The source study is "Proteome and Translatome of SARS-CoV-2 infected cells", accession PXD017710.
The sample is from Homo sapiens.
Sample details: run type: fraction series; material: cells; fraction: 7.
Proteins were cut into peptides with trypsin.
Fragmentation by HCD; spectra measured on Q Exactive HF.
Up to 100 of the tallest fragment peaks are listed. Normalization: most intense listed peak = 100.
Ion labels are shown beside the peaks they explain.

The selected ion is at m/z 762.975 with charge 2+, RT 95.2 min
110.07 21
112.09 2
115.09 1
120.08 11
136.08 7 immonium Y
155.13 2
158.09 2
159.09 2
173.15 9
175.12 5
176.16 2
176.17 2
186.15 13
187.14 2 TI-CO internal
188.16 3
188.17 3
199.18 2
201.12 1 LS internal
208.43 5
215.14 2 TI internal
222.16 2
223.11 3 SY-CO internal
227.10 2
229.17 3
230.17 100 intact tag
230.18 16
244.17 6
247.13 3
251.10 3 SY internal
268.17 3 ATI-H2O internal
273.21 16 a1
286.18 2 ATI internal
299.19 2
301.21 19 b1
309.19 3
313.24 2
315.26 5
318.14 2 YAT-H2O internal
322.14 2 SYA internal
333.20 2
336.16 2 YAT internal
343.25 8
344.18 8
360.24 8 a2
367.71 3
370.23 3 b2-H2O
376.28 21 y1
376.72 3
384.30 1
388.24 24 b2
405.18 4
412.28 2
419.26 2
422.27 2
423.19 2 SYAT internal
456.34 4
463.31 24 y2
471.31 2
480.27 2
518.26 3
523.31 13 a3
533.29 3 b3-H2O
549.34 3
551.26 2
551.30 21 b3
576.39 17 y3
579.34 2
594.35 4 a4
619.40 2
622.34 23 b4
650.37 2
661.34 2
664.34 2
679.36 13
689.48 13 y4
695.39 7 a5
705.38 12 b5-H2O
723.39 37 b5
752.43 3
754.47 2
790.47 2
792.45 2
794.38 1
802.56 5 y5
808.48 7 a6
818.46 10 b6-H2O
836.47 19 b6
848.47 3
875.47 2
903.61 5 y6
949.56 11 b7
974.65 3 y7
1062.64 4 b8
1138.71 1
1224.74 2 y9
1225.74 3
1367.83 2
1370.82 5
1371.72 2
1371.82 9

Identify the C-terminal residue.
K, lysine.

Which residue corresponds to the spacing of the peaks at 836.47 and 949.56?
gap=113.09; residue=leucine or isoleucine (L/I); residue mass=113.08

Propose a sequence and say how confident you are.
[TMT6plex]-ASYATIILSK[TMT6plex] [high, 99%]

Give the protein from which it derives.
Microsomal glutathione S-transferase 1 (MGST1, P10620), residues 17 to 26.

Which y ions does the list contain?
y1, y2, y3, y4, y5, y6, y7 and y9.

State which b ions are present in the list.
b1, b2, b3, b4, b5, b6, b7 and b8.